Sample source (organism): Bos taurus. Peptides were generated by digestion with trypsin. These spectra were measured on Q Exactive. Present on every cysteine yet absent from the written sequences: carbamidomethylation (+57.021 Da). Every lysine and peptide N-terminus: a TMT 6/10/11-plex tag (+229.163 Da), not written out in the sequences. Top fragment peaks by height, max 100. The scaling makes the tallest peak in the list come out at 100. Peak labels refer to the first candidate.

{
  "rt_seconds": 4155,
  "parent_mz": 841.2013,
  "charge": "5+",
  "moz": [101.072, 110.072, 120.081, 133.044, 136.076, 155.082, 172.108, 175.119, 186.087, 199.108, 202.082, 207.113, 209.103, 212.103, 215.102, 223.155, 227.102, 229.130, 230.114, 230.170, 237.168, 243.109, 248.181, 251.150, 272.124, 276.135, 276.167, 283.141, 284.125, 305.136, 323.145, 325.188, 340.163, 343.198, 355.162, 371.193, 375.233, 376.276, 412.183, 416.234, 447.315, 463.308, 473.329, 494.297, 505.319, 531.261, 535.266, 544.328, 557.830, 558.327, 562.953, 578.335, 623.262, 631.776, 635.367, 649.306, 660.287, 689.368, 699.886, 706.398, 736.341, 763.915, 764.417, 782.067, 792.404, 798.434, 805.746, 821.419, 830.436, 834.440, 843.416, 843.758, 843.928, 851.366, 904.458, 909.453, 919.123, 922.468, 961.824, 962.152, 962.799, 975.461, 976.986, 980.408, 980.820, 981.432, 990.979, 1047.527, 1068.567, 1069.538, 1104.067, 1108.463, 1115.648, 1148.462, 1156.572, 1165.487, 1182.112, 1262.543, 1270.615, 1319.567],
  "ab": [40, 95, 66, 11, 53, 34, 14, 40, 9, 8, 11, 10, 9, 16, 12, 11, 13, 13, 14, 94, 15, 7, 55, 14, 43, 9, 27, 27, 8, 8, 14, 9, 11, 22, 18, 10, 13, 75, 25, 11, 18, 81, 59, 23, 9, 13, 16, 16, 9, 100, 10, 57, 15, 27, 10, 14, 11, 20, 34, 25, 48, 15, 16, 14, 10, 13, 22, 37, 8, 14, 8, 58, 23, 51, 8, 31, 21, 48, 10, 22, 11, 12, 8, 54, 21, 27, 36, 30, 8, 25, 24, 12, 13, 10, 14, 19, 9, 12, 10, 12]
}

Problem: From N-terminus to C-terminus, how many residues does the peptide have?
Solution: Its length is 33 residues.

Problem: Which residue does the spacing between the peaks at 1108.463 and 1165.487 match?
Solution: A residue mass of 57.021, that of glycine (G), matches the observed gap of 57.024.

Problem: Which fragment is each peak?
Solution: 101.072 [imm. Q] | 110.072 [imm. H] | 133.044 [imm. C(cam)] | 136.076 [imm. Y] | 155.082 [int PG] | 175.119 [y1] | 186.087 [int AN] | 199.108 [int PE-CO] | 202.082 [int SN] | 209.103 [int HA] | 212.103 [int NP] | 223.155 [int LH-CO] | 227.102 [int PE] | 230.170 [intact tag] | 251.150 [int LH] | 276.167 [y2] | 283.141 [int QPG] | 284.125 [int PGE] | 323.145 [int HAN] | 325.188 [int VQP] | 340.163 [int QGPG] | 355.162 [int PEQ] | 375.233 [y3] | 412.183 [int QPGE] | 416.234 [b2] | 494.297 [b5^2] | 531.261 [b3] | 535.266 [y4] | 558.327 [b6^2] | 623.262 [y11-NH3^2] | 631.776 [y11^2] | 635.367 [b8^2] | 649.306 [y5] | 660.287 [y12^2] | 699.886 [b9^2] | 736.341 [y6] | 763.915 [b10^2] | 764.417 [b10^2 isotope] | 782.067 [b16^3] | 805.746 [b17^3] | 843.758 [b18^3] | 843.928 [b11^2] | 851.366 [y7] | 909.453 [b12^2] | 919.123 [b20^3] | 980.408 [y8] | 980.820 [b22^3] | 990.979 [b13^2] | 1047.527 [b14^2] | 1104.067 [b15^2] | 1108.463 [y9] | 1115.648 [b6] | 1148.462 [y10-NH3] | 1165.487 [y10] | 1262.543 [y11] | 1319.567 [y12]

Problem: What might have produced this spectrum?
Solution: ADDKVQPGEQCMYILHANPEQGPGQEDSNCVTR (confidence 99%)

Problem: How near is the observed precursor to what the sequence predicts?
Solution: The calculated value is m/z 841.2007, and the resulting error is +0.8 ppm.